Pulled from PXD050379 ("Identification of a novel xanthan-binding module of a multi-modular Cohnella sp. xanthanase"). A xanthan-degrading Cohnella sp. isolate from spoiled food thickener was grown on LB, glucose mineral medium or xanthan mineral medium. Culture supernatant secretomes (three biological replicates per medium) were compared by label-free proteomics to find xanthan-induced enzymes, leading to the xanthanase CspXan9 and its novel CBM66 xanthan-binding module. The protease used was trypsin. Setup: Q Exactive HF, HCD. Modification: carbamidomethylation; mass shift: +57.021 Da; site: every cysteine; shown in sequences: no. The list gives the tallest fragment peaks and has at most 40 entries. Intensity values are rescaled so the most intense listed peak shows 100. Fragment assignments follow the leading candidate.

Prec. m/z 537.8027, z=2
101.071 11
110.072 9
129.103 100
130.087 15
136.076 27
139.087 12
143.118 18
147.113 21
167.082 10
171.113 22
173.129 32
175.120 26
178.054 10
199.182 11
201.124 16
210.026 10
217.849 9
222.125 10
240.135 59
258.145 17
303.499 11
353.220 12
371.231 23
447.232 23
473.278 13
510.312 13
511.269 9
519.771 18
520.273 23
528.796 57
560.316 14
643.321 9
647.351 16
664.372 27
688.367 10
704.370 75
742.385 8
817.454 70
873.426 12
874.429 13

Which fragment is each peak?
y1 +R = 175.120, y4 +ASN = 447.232, y5 +I = 560.316, y6 +S = 647.351, y7 +G = 704.370, y8 +L = 817.454, y9++ +K = 473.278, b2 +EK = 258.145, b3 +L = 371.231, b2-H2O = 240.135, b3-H2O = 353.220, precursor-H2O++ = 528.796, int LG-CO = 143.118, int LG = 171.113, int SI-CO = 173.129, int SI = 201.124

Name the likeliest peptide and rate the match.
#1 EKLGSIASNR (prob. 0.99)

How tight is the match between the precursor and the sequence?
We calculate m/z 537.7987, so the error is +7.4 ppm.

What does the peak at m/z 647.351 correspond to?
m/z 647.351 corresponds to y6, i.e. the last 6 residues (SIASNR), charge 1+.

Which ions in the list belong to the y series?
y1, y4, y5, y6, y7, y8 and y9.